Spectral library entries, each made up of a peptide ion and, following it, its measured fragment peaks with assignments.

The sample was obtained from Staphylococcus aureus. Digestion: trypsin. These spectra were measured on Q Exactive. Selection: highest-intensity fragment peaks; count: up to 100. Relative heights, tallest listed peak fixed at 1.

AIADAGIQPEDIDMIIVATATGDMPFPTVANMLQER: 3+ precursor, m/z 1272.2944
m_z 157.133 | abundance 0.018 | label a2
m_z 175.118 | abundance 0.033 | label y1
m_z 185.128 | abundance 0.021 | label b2
m_z 217.133 | abundance 0.034 | label int. PF-CO
m_z 242.149 | abundance 0.020 | label int. IQ
m_z 245.128 | abundance 0.030 | label int. PF
m_z 258.108 | abundance 0.018 | label int. QE
m_z 274.101 | abundance 0.037 | label int. TGD
m_z 304.161 | abundance 0.050 | label y2
m_z 313.186 | abundance 0.028
m_z 329.144 | abundance 0.032
m_z 342.129 | abundance 0.030 | label int. PED
m_z 345.139 | abundance 0.017 | label int. ATGD
m_z 360.159 | abundance 0.017 | label int. IDM
m_z 367.233 | abundance 0.019
m_z 371.192 | abundance 0.038 | label b4
m_z 376.168 | abundance 0.021 | label int. MPF
m_z 386.166 | abundance 0.026
m_z 410.201 | abundance 0.016
m_z 414.234 | abundance 0.015 | label a5
m_z 428.214 | abundance 0.036
m_z 432.219 | abundance 0.075 | label y3
m_z 442.228 | abundance 0.038 | label b5
m_z 446.188 | abundance 0.047
m_z 471.257 | abundance 0.021 | label a6
m_z 481.241 | abundance 0.029 | label b6-H2O
m_z 483.256 | abundance 0.016 | label int. PTVAN
m_z 499.216 | abundance 0.015
m_z 499.249 | abundance 0.142 | label b6
m_z 517.223 | abundance 0.038
m_z 541.296 | abundance 0.029
m_z 545.303 | abundance 0.078 | label y4
m_z 552.227 | abundance 0.017
m_z 556.271 | abundance 0.022
m_z 559.216 | abundance 0.024
m_z 566.246 | abundance 0.015
m_z 567.313 | abundance 0.027
m_z 570.238 | abundance 0.070 | label int. PEDID
m_z 584.338 | abundance 0.073 | label a7
m_z 594.321 | abundance 0.033 | label b7-H2O
m_z 612.333 | abundance 0.178 | label b7
m_z 616.292 | abundance 0.031
m_z 627.307 | abundance 0.049
m_z 629.359 | abundance 0.022
m_z 648.265 | abundance 0.017
m_z 669.354 | abundance 0.025
m_z 676.342 | abundance 0.032 | label y5
m_z 698.296 | abundance 0.020
m_z 701.279 | abundance 0.049 | label int. PEDIDM
m_z 712.395 | abundance 0.023 | label a8
m_z 722.382 | abundance 0.030 | label b8-H2O
m_z 729.317 | abundance 0.016
m_z 729.375 | abundance 0.023
m_z 740.392 | abundance 0.250 | label b8
m_z 786.370 | abundance 0.016
m_z 790.387 | abundance 0.116 | label y6
m_z 812.312 | abundance 0.016
m_z 814.366 | abundance 0.081
m_z 829.343 | abundance 0.023
m_z 861.422 | abundance 0.242 | label y7
m_z 913.432 | abundance 0.016
m_z 925.397 | abundance 0.020
m_z 927.445 | abundance 0.075
m_z 942.424 | abundance 0.030
m_z 1026.514 | abundance 0.062
m_z 1055.503 | abundance 0.039
m_z 1061.536 | abundance 0.028 | label y9
m_z 1097.559 | abundance 0.038
m_z 1158.590 | abundance 0.577 | label y10
m_z 1180.586 | abundance 0.033
m_z 1194.600 | abundance 0.032 | label b12
m_z 1198.596 | abundance 0.019
m_z 1225.610 | abundance 0.020
m_z 1228.600 | abundance 0.015
m_z 1251.630 | abundance 0.033
m_z 1305.654 | abundance 0.050
m_z 1305.661 | abundance 0.025 | label y11
m_z 1309.622 | abundance 0.125 | label b13
m_z 1369.631 | abundance 0.015
m_z 1385.686 | abundance 0.026 | label y12-NH3
m_z 1402.710 | abundance 1.000 | label y12
m_z 1423.662 | abundance 0.015
m_z 1440.662 | abundance 0.200 | label b14
m_z 1533.747 | abundance 0.032
m_z 1533.754 | abundance 0.093 | label y13
m_z 1542.736 | abundance 0.026
m_z 1553.742 | abundance 0.083
m_z 1553.747 | abundance 0.160 | label b15
m_z 1648.779 | abundance 0.061 | label y14
m_z 1655.774 | abundance 0.017
m_z 1666.831 | abundance 0.132 | label b16
m_z 1705.800 | abundance 0.087 | label y15
m_z 1765.891 | abundance 0.060 | label b17
m_z 1806.856 | abundance 0.057 | label y16
m_z 1919.976 | abundance 0.089 | label b19-H2O
m_z 1961.939 | abundance 0.017
m_z 1978.939 | abundance 0.027 | label y18
m_z 1979.917 | abundance 0.018
m_z 1991.011 | abundance 0.031 | label b20-H2O
m_z 2049.971 | abundance 0.020 | label y19
Estimated confidence: 0.99

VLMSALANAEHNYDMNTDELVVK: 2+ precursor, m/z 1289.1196
m_z 129.102 | abundance 0.125 | label y1-H2O
m_z 130.086 | abundance 0.106 | label y1-NH3
m_z 147.112 | abundance 0.188 | label y1
m_z 185.164 | abundance 0.134 | label a2
m_z 213.159 | abundance 0.323 | label b2
m_z 228.170 | abundance 0.084 | label y2-H2O
m_z 246.181 | abundance 0.404 | label y2
m_z 343.197 | abundance 0.071 | label int. SALA
m_z 345.249 | abundance 0.395 | label y3
m_z 346.124 | abundance 0.071 | label int. TDE
m_z 353.217 | abundance 0.259
m_z 358.159 | abundance 0.084 | label int. DEL
m_z 371.228 | abundance 0.198
m_z 375.204 | abundance 0.082
m_z 389.185 | abundance 0.067
m_z 403.200 | abundance 0.103 | label int. LMSA
m_z 424.254 | abundance 0.093
m_z 431.232 | abundance 0.121 | label b4
m_z 458.333 | abundance 0.299 | label y4
m_z 459.209 | abundance 0.085 | label int. TDEL
m_z 460.165 | abundance 0.124 | label int. NTDE
m_z 466.301 | abundance 0.111
m_z 474.237 | abundance 0.077
m_z 474.271 | abundance 0.071 | label a5
m_z 484.258 | abundance 0.133 | label b5-H2O
m_z 484.311 | abundance 0.087
m_z 502.268 | abundance 0.272 | label b5
m_z 516.285 | abundance 0.073
m_z 537.336 | abundance 0.088
m_z 546.034 | abundance 0.067
m_z 555.348 | abundance 0.134
m_z 569.363 | abundance 0.067 | label y5-H2O
m_z 573.252 | abundance 0.101
m_z 573.300 | abundance 0.137
m_z 587.322 | abundance 0.094
m_z 587.373 | abundance 0.459 | label y5
m_z 615.350 | abundance 0.268 | label b6
m_z 651.383 | abundance 0.072
m_z 668.374 | abundance 0.076 | label b7-H2O
m_z 686.387 | abundance 0.264 | label b7
m_z 702.399 | abundance 0.137 | label y6
m_z 800.433 | abundance 0.095 | label b8
m_z 803.448 | abundance 0.151 | label y7
m_z 871.469 | abundance 0.250 | label b9
m_z 888.396 | abundance 0.131
m_z 897.057 | abundance 0.103
m_z 900.462 | abundance 0.084 | label y8-NH3
m_z 917.491 | abundance 0.168 | label y8
m_z 973.438 | abundance 0.098 | label y17-NH3^2
m_z 978.915 | abundance 0.115
m_z 981.947 | abundance 0.096 | label y17^2
m_z 1000.512 | abundance 0.094 | label b10
m_z 1029.432 | abundance 0.099
m_z 1048.528 | abundance 0.471 | label y9
m_z 1075.002 | abundance 0.118
m_z 1116.998 | abundance 0.128 | label b20^2
m_z 1137.571 | abundance 0.340 | label b11
m_z 1163.557 | abundance 0.206 | label y10
m_z 1167.036 | abundance 0.137
m_z 1175.033 | abundance 0.085
m_z 1234.808 | abundance 0.089
m_z 1251.608 | abundance 0.368 | label b12
m_z 1267.614 | abundance 0.090
m_z 1271.607 | abundance 0.123
m_z 1280.110 | abundance 0.212 | label p-H2O^2
m_z 1303.972 | abundance 0.114
m_z 1326.617 | abundance 0.174 | label y11
m_z 1414.682 | abundance 0.309 | label b13
m_z 1434.525 | abundance 0.095
m_z 1440.662 | abundance 0.368 | label y12
m_z 1505.563 | abundance 0.111
m_z 1529.699 | abundance 0.462 | label b14
m_z 1560.690 | abundance 0.110 | label y13-NH3
m_z 1577.719 | abundance 0.548 | label y13
m_z 1660.752 | abundance 0.346 | label b15
m_z 1689.739 | abundance 0.102 | label y14-NH3
m_z 1706.765 | abundance 0.172 | label y14
m_z 1774.780 | abundance 0.090 | label b16
m_z 1777.798 | abundance 0.178 | label y15
m_z 1858.801 | abundance 0.106 | label b17-NH3
m_z 1874.813 | abundance 0.105 | label y16-NH3
m_z 1875.830 | abundance 0.187 | label b17
m_z 1891.853 | abundance 0.391 | label y16
m_z 1896.190 | abundance 0.122
m_z 1962.863 | abundance 0.194 | label y17
m_z 1973.845 | abundance 0.112 | label b18-NH3
m_z 1989.856 | abundance 0.120
m_z 1990.857 | abundance 0.193 | label b18
m_z 2075.964 | abundance 0.091 | label y18
m_z 2075.988 | abundance 0.104
m_z 2076.978 | abundance 0.372
m_z 2102.882 | abundance 0.436 | label b19-NH3
m_z 2119.888 | abundance 0.160
m_z 2119.910 | abundance 0.315 | label b19
m_z 2214.964 | abundance 0.101 | label b20-H2O
m_z 2232.974 | abundance 0.140 | label b20
m_z 2233.992 | abundance 0.326 | label b20 M+1
m_z 2332.042 | abundance 0.177 | label b21
m_z 2365.072 | abundance 0.287 | label y21
m_z 2560.214 | abundance 1.000
Estimated confidence: 0.99

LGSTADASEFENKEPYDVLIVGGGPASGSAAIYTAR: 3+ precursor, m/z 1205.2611
m_z 175.119 | abundance 0.043 | label y1
m_z 215.102 | abundance 0.018 | label int. DV
m_z 233.127 | abundance 0.032 | label int. PY-CO
m_z 246.156 | abundance 0.019 | label y2
m_z 261.123 | abundance 0.028 | label int. PY
m_z 317.144 | abundance 0.018 | label int. GSTA
m_z 328.187 | abundance 0.029 | label int. DVL
m_z 340.161 | abundance 0.026
m_z 347.203 | abundance 0.065 | label y3
m_z 375.150 | abundance 0.017 | label int. STAD
m_z 376.150 | abundance 0.213 | label int. PYD
m_z 385.208 | abundance 0.017
m_z 394.207 | abundance 0.023
m_z 412.218 | abundance 0.018 | label b5-H2O
m_z 432.172 | abundance 0.020
m_z 447.222 | abundance 0.045
m_z 475.218 | abundance 0.105 | label int. PYDV
m_z 503.208 | abundance 0.017
m_z 510.267 | abundance 0.173 | label y4
m_z 527.244 | abundance 0.037 | label b6-H2O
m_z 545.255 | abundance 0.052 | label b6
m_z 560.307 | abundance 0.021
m_z 573.796 | abundance 0.022 | label y12-H2O^2
m_z 586.250 | abundance 0.022
m_z 588.301 | abundance 0.092 | label a7
m_z 590.239 | abundance 0.017
m_z 598.281 | abundance 0.032 | label b7-H2O
m_z 611.311 | abundance 0.018 | label y13^2
m_z 616.292 | abundance 0.027 | label b7
m_z 623.350 | abundance 0.047 | label y5
m_z 685.313 | abundance 0.023 | label b8-H2O
m_z 694.385 | abundance 0.078 | label y6
m_z 701.385 | abundance 0.058 | label int. PYDVLI
m_z 703.328 | abundance 0.018 | label b8
m_z 717.349 | abundance 0.018
m_z 732.356 | abundance 0.030
m_z 747.331 | abundance 0.019
m_z 765.426 | abundance 0.065 | label y7
m_z 788.853 | abundance 0.023 | label b15^2
m_z 796.341 | abundance 0.021
m_z 814.358 | abundance 0.026 | label b9-H2O
m_z 832.367 | abundance 0.044 | label b9
m_z 852.459 | abundance 0.073 | label y8
m_z 905.406 | abundance 0.025
m_z 906.898 | abundance 0.019
m_z 909.477 | abundance 0.268 | label y9
m_z 911.896 | abundance 0.017
m_z 933.907 | abundance 0.018
m_z 946.418 | abundance 0.022
m_z 959.427 | abundance 0.037
m_z 963.944 | abundance 0.018
m_z 996.510 | abundance 0.202 | label y10
m_z 1011.971 | abundance 0.020
m_z 1015.966 | abundance 0.026
m_z 1027.968 | abundance 0.018
m_z 1067.546 | abundance 0.053 | label y11
m_z 1072.572 | abundance 0.020
m_z 1082.008 | abundance 0.027 | label b20-NH3^2
m_z 1108.480 | abundance 0.038 | label b11
m_z 1141.052 | abundance 0.020
m_z 1164.599 | abundance 0.709 | label y12
m_z 1165.725 | abundance 0.019
m_z 1199.590 | abundance 0.036 | label p-NH3^3
m_z 1221.620 | abundance 0.271 | label y13
m_z 1235.589 | abundance 0.028
m_z 1278.642 | abundance 0.409 | label y14
m_z 1310.552 | abundance 0.022
m_z 1335.657 | abundance 0.020
m_z 1335.662 | abundance 1.000 | label y15
m_z 1348.682 | abundance 0.030
m_z 1365.619 | abundance 0.020
m_z 1366.572 | abundance 0.026
m_z 1434.731 | abundance 0.543 | label y16
m_z 1462.633 | abundance 0.024 | label b14-NH3
m_z 1479.659 | abundance 0.138 | label b14
m_z 1500.252 | abundance 0.020
m_z 1547.819 | abundance 0.142 | label y17
m_z 1564.745 | abundance 0.024
m_z 1592.732 | abundance 0.038
m_z 1660.900 | abundance 0.059 | label y18
m_z 1741.715 | abundance 0.018
m_z 1837.783 | abundance 0.037 | label b17-NH3
m_z 1854.798 | abundance 0.212 | label b17
m_z 1907.870 | abundance 0.022
m_z 1912.546 | abundance 0.020
m_z 1935.870 | abundance 0.066 | label b18-H2O
m_z 1950.869 | abundance 0.022
m_z 1953.874 | abundance 0.205 | label b18
m_z 1967.891 | abundance 0.039
m_z 2038.960 | abundance 0.035 | label a19
m_z 2048.946 | abundance 0.074 | label b19-H2O
m_z 2066.936 | abundance 0.030
m_z 2066.949 | abundance 0.221 | label b19
m_z 2180.058 | abundance 0.060
m_z 2262.529 | abundance 0.019
m_z 2549.923 | abundance 0.022
m_z 2634.304 | abundance 0.020
m_z 2782.405 | abundance 0.025 | label y27
m_z 3499.164 | abundance 0.026
m_z 3517.055 | abundance 0.025
Estimated confidence: 0.99

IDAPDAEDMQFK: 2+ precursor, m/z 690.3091
m_z 120.080 | abundance 0.056 | label immonium F
m_z 122.081 | abundance 0.039
m_z 129.102 | abundance 0.048 | label y1-H2O
m_z 130.086 | abundance 0.039 | label y1-NH3
m_z 131.255 | abundance 0.022
m_z 133.781 | abundance 0.023
m_z 136.075 | abundance 0.104
m_z 136.911 | abundance 0.021
m_z 146.080 | abundance 0.029
m_z 147.112 | abundance 0.089 | label y1
m_z 160.605 | abundance 0.029
m_z 165.749 | abundance 0.027
m_z 175.118 | abundance 0.035
m_z 176.800 | abundance 0.029
m_z 183.112 | abundance 0.071
m_z 183.183 | abundance 0.031
m_z 187.214 | abundance 0.032
m_z 197.128 | abundance 0.036
m_z 200.138 | abundance 0.213
m_z 228.133 | abundance 0.156
m_z 240.133 | abundance 0.037
m_z 244.165 | abundance 0.046
m_z 278.740 | abundance 0.036
m_z 289.312 | abundance 0.042
m_z 294.181 | abundance 0.045 | label y2
m_z 299.171 | abundance 0.189
m_z 310.175 | abundance 0.076
m_z 333.819 | abundance 0.039
m_z 338.488 | abundance 0.041
m_z 369.320 | abundance 0.052
m_z 375.869 | abundance 0.039
m_z 381.141 | abundance 0.049
m_z 510.182 | abundance 0.039
m_z 531.733 | abundance 0.049 | label y9-H2O^2
m_z 545.903 | abundance 0.049
m_z 553.278 | abundance 0.104 | label y4
m_z 576.251 | abundance 0.074 | label y10^2
m_z 588.297 | abundance 0.050
m_z 599.552 | abundance 0.044
m_z 650.309 | abundance 0.039
m_z 797.349 | abundance 0.074 | label y6
m_z 807.354 | abundance 0.046
m_z 868.382 | abundance 0.066 | label y7
m_z 895.418 | abundance 0.069
m_z 928.927 | abundance 0.120
m_z 982.443 | abundance 0.171
m_z 983.406 | abundance 0.316 | label y8
m_z 1062.440 | abundance 0.059 | label y9-H2O
m_z 1080.462 | abundance 1.000
m_z 1080.468 | abundance 0.239 | label y9
m_z 1088.364 | abundance 0.048
m_z 1152.545 | abundance 0.109
m_z 1258.639 | abundance 0.118
Estimated confidence: 0.99

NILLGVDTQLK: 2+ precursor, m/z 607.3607
m_z 120.080 | abundance 0.052
m_z 129.102 | abundance 0.031 | label y1-H2O
m_z 136.075 | abundance 0.052
m_z 141.101 | abundance 0.048
m_z 147.112 | abundance 0.040 | label y1
m_z 149.045 | abundance 0.037
m_z 155.117 | abundance 0.089
m_z 165.652 | abundance 0.029
m_z 167.055 | abundance 0.026
m_z 170.531 | abundance 0.028
m_z 173.128 | abundance 0.048
m_z 175.118 | abundance 0.038
m_z 183.112 | abundance 0.084
m_z 185.164 | abundance 0.184
m_z 185.943 | abundance 0.030
m_z 199.180 | abundance 0.096
m_z 200.139 | abundance 0.858 | label a2
m_z 213.124 | abundance 0.036
m_z 213.159 | abundance 0.091
m_z 221.084 | abundance 0.073
m_z 225.042 | abundance 0.167
m_z 225.122 | abundance 0.036
m_z 228.134 | abundance 0.580 | label b2
m_z 239.094 | abundance 0.120
m_z 242.149 | abundance 0.060 | label int. QL
m_z 259.094 | abundance 0.039
m_z 282.180 | abundance 0.051
m_z 289.386 | abundance 0.034
m_z 295.102 | abundance 0.046
m_z 299.060 | abundance 0.076
m_z 310.625 | abundance 0.036
m_z 313.222 | abundance 0.066 | label a3
m_z 323.207 | abundance 0.074 | label b3-H2O
m_z 325.187 | abundance 0.034
m_z 327.128 | abundance 0.039
m_z 341.217 | abundance 0.334 | label b3
m_z 356.192 | abundance 0.038
m_z 367.034 | abundance 0.039
m_z 373.170 | abundance 0.041 | label int. GVDT
m_z 398.238 | abundance 0.044
m_z 414.484 | abundance 0.043
m_z 430.939 | abundance 0.050
m_z 448.240 | abundance 0.042
m_z 481.785 | abundance 0.044
m_z 487.294 | abundance 0.053
m_z 489.301 | abundance 0.251 | label y4
m_z 489.379 | abundance 0.050
m_z 511.214 | abundance 0.046
m_z 594.300 | abundance 0.050
m_z 596.303 | abundance 0.068
m_z 604.328 | abundance 0.170 | label y5
m_z 609.826 | abundance 0.055
m_z 614.312 | abundance 0.107
m_z 689.385 | abundance 0.080
m_z 703.399 | abundance 0.129 | label y6
m_z 727.399 | abundance 0.076
m_z 760.419 | abundance 1.000 | label y7
m_z 855.493 | abundance 0.097 | label y8-H2O
m_z 873.503 | abundance 0.647 | label y8
m_z 889.498 | abundance 0.334
m_z 986.586 | abundance 0.934 | label y9
m_z 1002.581 | abundance 0.482
m_z 1038.264 | abundance 0.048
m_z 1109.657 | abundance 0.064
m_z 1188.386 | abundance 0.047
Estimated confidence: 0.99